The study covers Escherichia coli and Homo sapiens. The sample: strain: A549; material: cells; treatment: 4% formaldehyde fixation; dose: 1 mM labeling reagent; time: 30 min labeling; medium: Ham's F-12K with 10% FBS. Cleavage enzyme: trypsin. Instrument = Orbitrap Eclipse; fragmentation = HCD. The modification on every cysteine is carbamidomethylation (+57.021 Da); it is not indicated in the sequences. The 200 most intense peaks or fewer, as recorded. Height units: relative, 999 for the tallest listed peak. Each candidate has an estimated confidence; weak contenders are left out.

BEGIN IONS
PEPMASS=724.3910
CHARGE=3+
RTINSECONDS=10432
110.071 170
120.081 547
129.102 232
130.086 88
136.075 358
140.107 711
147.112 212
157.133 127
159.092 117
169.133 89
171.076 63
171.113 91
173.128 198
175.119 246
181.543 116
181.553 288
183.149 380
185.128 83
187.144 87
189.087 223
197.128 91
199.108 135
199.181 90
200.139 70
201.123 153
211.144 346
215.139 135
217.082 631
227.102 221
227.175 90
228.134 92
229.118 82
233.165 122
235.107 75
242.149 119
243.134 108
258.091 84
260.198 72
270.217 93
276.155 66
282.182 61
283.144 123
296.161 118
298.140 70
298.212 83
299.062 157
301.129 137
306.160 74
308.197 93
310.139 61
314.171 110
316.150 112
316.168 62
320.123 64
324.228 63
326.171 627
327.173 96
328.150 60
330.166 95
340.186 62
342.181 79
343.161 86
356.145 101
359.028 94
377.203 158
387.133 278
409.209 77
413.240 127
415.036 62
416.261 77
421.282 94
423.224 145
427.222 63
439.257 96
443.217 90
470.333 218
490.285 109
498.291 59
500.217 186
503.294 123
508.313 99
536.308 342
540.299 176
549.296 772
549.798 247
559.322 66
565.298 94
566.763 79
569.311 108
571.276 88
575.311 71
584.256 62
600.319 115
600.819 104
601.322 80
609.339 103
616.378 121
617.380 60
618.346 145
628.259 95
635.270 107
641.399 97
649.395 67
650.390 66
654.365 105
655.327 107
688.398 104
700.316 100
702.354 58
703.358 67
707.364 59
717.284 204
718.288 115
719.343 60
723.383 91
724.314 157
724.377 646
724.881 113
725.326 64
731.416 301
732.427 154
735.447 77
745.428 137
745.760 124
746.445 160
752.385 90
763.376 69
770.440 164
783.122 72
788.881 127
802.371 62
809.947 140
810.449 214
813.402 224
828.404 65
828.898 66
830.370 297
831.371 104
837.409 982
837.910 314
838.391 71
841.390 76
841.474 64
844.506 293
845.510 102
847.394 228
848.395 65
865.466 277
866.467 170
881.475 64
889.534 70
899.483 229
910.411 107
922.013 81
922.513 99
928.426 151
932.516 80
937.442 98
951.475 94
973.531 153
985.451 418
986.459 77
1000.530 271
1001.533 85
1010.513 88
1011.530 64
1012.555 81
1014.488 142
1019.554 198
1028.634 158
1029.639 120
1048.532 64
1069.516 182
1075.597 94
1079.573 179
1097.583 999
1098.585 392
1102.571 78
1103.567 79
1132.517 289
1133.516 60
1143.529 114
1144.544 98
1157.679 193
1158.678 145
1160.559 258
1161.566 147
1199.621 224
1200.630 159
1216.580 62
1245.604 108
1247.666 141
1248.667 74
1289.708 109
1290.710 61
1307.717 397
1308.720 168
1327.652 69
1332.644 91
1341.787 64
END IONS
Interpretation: HYASEEIK[+56.0262]EK[+56.0262]LLQLTEK
P(correct): 40%
Lower-ranked matches: something unlisted - 60%
Peak assignments: {"147.112": "y1", "276.155": "y2", "377.203": "y3", "490.285": "y4", "618.346": "y5", "844.506": "y7", "1028.634": "y8", "1157.679": "y9", "1341.787": "y10", "301.129": "b2", "717.284": "b6", "830.370": "b7", "1014.488": "b8", "1143.529": "b9", "1327.652": "b10", "129.102": "y1-H2O", "130.086": "y1-NH3", "655.327": "b10-H2O(2+)", "802.371": "a7", "110.071": "imm. H", "136.075": "imm. Y", "718.288": "b6 isotope", "831.371": "b7 isotope", "845.510": "y7 isotope", "1029.639": "y8 isotope", "1158.678": "y9 isotope"}